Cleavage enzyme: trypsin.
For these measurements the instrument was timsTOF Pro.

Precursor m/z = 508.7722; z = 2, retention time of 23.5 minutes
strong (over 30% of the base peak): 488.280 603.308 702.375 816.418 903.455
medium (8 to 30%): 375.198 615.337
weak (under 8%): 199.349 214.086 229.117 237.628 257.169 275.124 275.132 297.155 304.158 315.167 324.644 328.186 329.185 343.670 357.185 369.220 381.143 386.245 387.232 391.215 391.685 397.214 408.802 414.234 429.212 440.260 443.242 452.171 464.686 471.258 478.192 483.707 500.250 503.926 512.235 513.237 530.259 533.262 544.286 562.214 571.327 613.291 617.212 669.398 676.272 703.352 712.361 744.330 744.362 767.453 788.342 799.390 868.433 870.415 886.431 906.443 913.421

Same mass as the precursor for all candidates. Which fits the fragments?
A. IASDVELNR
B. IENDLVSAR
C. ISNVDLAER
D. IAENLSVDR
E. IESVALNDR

C - ISNVDLAER.

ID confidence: almost certain
What each peak is:
m/z 304.158: y2+
m/z 375.198: y3+
m/z 488.280: y4+
m/z 603.308: y5+
m/z 702.375: y6+
m/z 816.418: y7+
m/z 903.455: y8+
m/z 315.167: b3+
m/z 414.234: b4+
m/z 357.185: y3-H2O+
m/z 471.258: y4-NH3+
m/z 799.390: y7-NH3+
m/z 886.431: y8-NH3+
m/z 297.155: b3-H2O+
m/z 512.235: b5-NH3+
m/z 229.117: DL internal
m/z 328.186: VDL internal